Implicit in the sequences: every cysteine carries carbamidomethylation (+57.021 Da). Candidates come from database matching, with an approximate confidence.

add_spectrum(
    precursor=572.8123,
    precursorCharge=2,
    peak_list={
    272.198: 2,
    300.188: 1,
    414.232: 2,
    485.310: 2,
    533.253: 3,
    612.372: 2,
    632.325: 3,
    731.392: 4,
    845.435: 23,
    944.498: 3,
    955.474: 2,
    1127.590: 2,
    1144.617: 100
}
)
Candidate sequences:
1. K(+72.02)VNVVEQEK [75%]
Precursor neutral mass: 1143.610 Da
Fragment annotation: {"a2": 272.20, "b2": 300.19, "b3": 414.23, "y4": 533.25, "b5": 612.37, "y5": 632.33, "y6": 731.39, "y7": 845.44, "y8": 944.50, "precursor": 1144.62}

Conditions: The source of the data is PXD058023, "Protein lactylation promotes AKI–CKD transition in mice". The sample was prepared from Mus musculus. Experimental condition: material: kidney. Digestion: trypsin. The instrument in this experiment was timsTOF Pro. Peaks come from MaxQuant's processed lists, in which most multiply charged fragments are given as 1+.